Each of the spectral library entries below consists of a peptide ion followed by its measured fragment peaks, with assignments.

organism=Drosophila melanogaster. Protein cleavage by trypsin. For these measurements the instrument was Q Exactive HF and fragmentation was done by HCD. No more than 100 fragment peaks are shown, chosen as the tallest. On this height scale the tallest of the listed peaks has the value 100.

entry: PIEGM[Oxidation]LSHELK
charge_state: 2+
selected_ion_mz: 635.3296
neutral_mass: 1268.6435
ions:
- mz: 93.455
  intensity: 3
- mz: 96.319
  intensity: 4
- mz: 109.559
  intensity: 3
- mz: 110.072
  intensity: 5
  assignment: "immonium H"
- mz: 123.712
  intensity: 4
- mz: 129.103
  intensity: 13
  assignment: "y1-H2O"
- mz: 130.086
  intensity: 7
  assignment: "y1-NH3"
- mz: 136.076
  intensity: 9
- mz: 138.054
  intensity: 3
- mz: 143.952
  intensity: 3
- mz: 147.113
  intensity: 15
  assignment: "y1"
- mz: 183.150
  intensity: 100
  assignment: "a2"
- mz: 207.113
  intensity: 5
- mz: 211.144
  intensity: 41
  assignment: "b2"
- mz: 213.160
  intensity: 8
- mz: 217.844
  intensity: 6
- mz: 225.102
  intensity: 3
- mz: 235.109
  intensity: 7
- mz: 242.186
  intensity: 4
  assignment: "y2-H2O"
- mz: 243.134
  intensity: 4
  assignment: "int. IE"
- mz: 244.093
  intensity: 3
- mz: 259.146
  intensity: 3
- mz: 260.198
  intensity: 25
  assignment: "y2"
- mz: 262.180
  intensity: 3
- mz: 267.108
  intensity: 5
  assignment: "int. HE"
- mz: 277.156
  intensity: 7
- mz: 280.131
  intensity: 5
- mz: 303.477
  intensity: 13
- mz: 331.200
  intensity: 4
- mz: 340.186
  intensity: 15
  assignment: "b3"
- mz: 354.139
  intensity: 5
  assignment: "int. SHE"
- mz: 376.223
  intensity: 30
- mz: 403.859
  intensity: 3
- mz: 423.262
  intensity: 13
- mz: 489.306
  intensity: 4
- mz: 505.736
  intensity: 13
  assignment: "b9++"
- mz: 506.231
  intensity: 3
- mz: 521.257
  intensity: 4
  assignment: "y9-H2O++"
- mz: 526.302
  intensity: 10
  assignment: "y4"
- mz: 530.265
  intensity: 4
  assignment: "y9++"
- mz: 536.342
  intensity: 3
- mz: 571.359
  intensity: 35
- mz: 586.805
  intensity: 7
  assignment: "y10++"
- mz: 603.331
  intensity: 18
  assignment: "parent-CH4SO++"
- mz: 607.291
  intensity: 5
- mz: 613.333
  intensity: 11
  assignment: "y5"
- mz: 626.324
  intensity: 4
  assignment: "parent-H2O++"
- mz: 671.289
  intensity: 4
- mz: 718.379
  intensity: 3
- mz: 726.420
  intensity: 5
  assignment: "y6"
- mz: 736.328
  intensity: 4
- mz: 784.376
  intensity: 5
- mz: 800.323
  intensity: 7
- mz: 831.460
  intensity: 5
- mz: 849.406
  intensity: 5
- mz: 866.477
  intensity: 19
  assignment: "y8-CH4SO"
- mz: 873.446
  intensity: 5
  assignment: "y7"
- mz: 913.406
  intensity: 6
- mz: 930.470
  intensity: 26
  assignment: "y8"
- mz: 931.453
  intensity: 5
- mz: 946.452
  intensity: 6
- mz: 977.513
  intensity: 11
- mz: 995.518
  intensity: 48
  assignment: "y9-CH4SO"
- mz: 1010.465
  intensity: 8
  assignment: "b9"
- mz: 1023.503
  intensity: 4
- mz: 1041.503
  intensity: 9
  assignment: "y9-H2O"
- mz: 1059.516
  intensity: 57
  assignment: "y9"
- mz: 1061.506
  intensity: 5
- mz: 1108.606
  intensity: 10
  assignment: "y10-CH4SO"
- mz: 1109.595
  intensity: 4
- mz: 1123.559
  intensity: 4
  assignment: "b10"
- mz: 1172.607
  intensity: 9
  assignment: "y10"
Confidence: 99%